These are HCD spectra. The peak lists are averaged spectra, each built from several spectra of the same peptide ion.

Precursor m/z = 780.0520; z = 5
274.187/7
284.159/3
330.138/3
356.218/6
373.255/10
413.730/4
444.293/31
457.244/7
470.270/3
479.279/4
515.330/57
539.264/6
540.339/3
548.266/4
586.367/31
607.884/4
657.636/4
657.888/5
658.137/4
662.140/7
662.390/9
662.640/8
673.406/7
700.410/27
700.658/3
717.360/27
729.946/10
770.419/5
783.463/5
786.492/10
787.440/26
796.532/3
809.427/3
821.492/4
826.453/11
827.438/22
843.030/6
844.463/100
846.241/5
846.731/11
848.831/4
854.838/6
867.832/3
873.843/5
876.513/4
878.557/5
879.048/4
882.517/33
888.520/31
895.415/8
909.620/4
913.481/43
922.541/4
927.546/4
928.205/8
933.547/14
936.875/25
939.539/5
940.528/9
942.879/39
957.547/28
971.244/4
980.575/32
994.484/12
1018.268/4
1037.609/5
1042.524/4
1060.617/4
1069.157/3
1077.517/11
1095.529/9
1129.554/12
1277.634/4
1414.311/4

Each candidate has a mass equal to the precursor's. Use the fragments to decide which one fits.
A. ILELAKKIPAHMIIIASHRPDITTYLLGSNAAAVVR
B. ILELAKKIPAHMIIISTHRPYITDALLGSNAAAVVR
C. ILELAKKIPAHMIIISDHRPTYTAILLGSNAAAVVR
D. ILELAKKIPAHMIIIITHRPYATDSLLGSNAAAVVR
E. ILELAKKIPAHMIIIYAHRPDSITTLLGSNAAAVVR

ILELAKKIPAHMIIIASHRPDITTYLLGSNAAAVVR, choice A. Matched b and y ions by option: 26 for A, 23 for B, 23 for C, 23 for D and 23 for E.

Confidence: very high
Peak annotations:
274.187: y2
373.255: y3
444.293: y4
515.330: y5
586.367: y6
700.410: y7
787.440: y8
844.463: y9
957.547: y10
479.279: y10²⁺
356.218: b3
540.339: b5
796.532: b7
909.620: b8
607.884: b11²⁺
673.406: b12²⁺
729.946: b13²⁺
786.492: b14²⁺
843.030: b15²⁺
878.557: b16²⁺
783.463: b21³⁺
854.838: b23³⁺
888.520: b24³⁺
942.879: b25³⁺
980.575: b26³⁺
1018.268: b27³⁺
770.419: y8-NH3
826.453: y9-H2O
827.438: y9-NH3
413.730: y9-H2O²⁺
939.539: y10-H2O
470.270: y10-H2O²⁺
330.138: internal GSNA
879.048: b16²⁺ isotope